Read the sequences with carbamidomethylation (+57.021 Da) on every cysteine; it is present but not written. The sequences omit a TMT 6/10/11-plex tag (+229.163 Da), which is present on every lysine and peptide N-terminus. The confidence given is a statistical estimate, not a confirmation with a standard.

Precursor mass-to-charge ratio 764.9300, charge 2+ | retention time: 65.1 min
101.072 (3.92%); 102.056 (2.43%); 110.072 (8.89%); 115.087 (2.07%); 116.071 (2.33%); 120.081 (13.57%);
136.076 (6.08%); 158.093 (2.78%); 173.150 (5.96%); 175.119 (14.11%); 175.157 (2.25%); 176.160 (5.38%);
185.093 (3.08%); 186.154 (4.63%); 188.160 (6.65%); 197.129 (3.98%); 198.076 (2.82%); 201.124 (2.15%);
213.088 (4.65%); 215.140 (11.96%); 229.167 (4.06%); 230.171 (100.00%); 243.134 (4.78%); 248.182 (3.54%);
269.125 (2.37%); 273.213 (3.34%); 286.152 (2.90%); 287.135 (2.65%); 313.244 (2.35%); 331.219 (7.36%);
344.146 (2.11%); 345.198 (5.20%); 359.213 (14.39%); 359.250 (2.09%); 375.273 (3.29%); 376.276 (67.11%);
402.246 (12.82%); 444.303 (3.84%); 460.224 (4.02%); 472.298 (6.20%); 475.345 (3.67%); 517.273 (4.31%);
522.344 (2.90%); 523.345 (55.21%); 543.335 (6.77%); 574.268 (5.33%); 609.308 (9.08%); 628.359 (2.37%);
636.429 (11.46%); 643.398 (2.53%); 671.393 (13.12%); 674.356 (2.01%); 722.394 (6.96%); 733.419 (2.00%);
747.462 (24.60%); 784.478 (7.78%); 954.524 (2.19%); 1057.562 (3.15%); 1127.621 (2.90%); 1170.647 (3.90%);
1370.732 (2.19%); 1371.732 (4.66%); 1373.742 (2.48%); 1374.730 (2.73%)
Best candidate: EIAQLVEDVQR
Est. probability: 0.99
Chemical formula: C63[13C]4H114N17[15N]O22
Mass error: -0.3 ppm
Matched intensity: 39%
Bond coverage: 8 of 10
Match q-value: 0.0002
Order not shown by the fragments: V6-E7, V9-Q10
What each peak is:
101.072 (3.92%) immonium Q; 102.056 (2.43%) immonium E; 110.072 (8.89%) ?; 115.087 (2.07%) ?; 116.071 (2.33%) ?; 120.081 (13.57%) ?;
136.076 (6.08%) ?; 158.093 (2.78%) y1-NH3+; 173.150 (5.96%) ?; 175.119 (14.11%) y1+; 175.157 (2.25%) ?; 176.160 (5.38%) ?;
185.093 (3.08%) ?; 186.154 (4.63%) ?; 188.160 (6.65%) ?; 197.129 (3.98%) ?; 198.076 (2.82%) ?; 201.124 (2.15%) ?;
213.088 (4.65%) ?; 215.140 (11.96%) ?; 229.167 (4.06%) ?; 230.171 (100.00%) cleaved tag; 243.134 (4.78%) ?; 248.182 (3.54%) ?;
269.125 (2.37%) ?; 273.213 (3.34%) ?; 286.152 (2.90%) y2-NH3+; 287.135 (2.65%) ?; 313.244 (2.35%) ?; 331.219 (7.36%) a1+;
344.146 (2.11%) ?; 345.198 (5.20%) ?; 359.213 (14.39%) b1+; 359.250 (2.09%) ?; 375.273 (3.29%) ?; 376.276 (67.11%) ?;
402.246 (12.82%) y3+; 444.303 (3.84%) a2+; 460.224 (4.02%) ?; 472.298 (6.20%) b2+; 475.345 (3.67%) ?; 517.273 (4.31%) y4+;
522.344 (2.90%) ?; 523.345 (55.21%) ?; 543.335 (6.77%) b3+; 574.268 (5.33%) ?; 609.308 (9.08%) ?; 628.359 (2.37%) ?;
636.429 (11.46%) ?; 643.398 (2.53%) a4+; 671.393 (13.12%) b4+; 674.356 (2.01%) ?; 722.394 (6.96%) ?; 733.419 (2.00%) ?;
747.462 (24.60%) ?; 784.478 (7.78%) b5+; 954.524 (2.19%) ?; 1057.562 (3.15%) y9+; 1127.621 (2.90%) b8+; 1170.647 (3.90%) y10+;
1370.732 (2.19%) ?; 1371.732 (4.66%) ?; 1373.742 (2.48%) ?; 1374.730 (2.73%) ?

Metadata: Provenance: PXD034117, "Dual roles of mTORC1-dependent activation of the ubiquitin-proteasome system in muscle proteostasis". The sample was prepared from Mus musculus. For digestion, trypsin was used. The peptides were measured on Q Exactive HF.